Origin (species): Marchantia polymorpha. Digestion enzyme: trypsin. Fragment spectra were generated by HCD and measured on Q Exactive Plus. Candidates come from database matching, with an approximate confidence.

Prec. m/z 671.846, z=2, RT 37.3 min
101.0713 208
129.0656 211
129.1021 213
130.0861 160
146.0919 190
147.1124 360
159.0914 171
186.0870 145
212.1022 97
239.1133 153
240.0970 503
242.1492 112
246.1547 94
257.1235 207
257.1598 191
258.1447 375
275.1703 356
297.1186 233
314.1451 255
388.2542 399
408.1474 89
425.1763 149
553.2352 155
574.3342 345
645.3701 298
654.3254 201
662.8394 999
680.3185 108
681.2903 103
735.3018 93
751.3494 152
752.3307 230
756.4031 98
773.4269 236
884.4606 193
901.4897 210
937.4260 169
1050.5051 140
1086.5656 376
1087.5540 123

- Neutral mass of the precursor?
  In daltons, 1341.677, from (m/z − 1.00728) × 2.

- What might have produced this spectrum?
  QQGQQQAWLQK (99%)

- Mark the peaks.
  a1 (101.0713), y1-H2O (129.1021), y1-NH3 (130.0861), y1 (147.1124), immonium W (159.0914), int(QG) (186.0870), b2-H2O (239.1133), b2-NH3 (240.0970), int(LQ) (242.1492), b2 (257.1235), y2-H2O (257.1598), y2-NH3 (258.1447), y2 (275.1703), b3-NH3 (297.1186), b3 (314.1451), y3 (388.2542), b4-NH3 (425.1763), b5-NH3 (553.2352), y4 (574.3342), y5 (645.3701), p-H2O²⁺ (662.8394), b6-NH3 (681.2903), b7-H2O (751.3494), b7-NH3 (752.3307), y6-NH3 (756.4031), y6 (773.4269), y7-NH3 (884.4606), y7 (901.4897), b8-H2O (937.4260), b9-H2O (1050.5051), y9 (1086.5656)

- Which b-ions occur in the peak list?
  b2 and b3.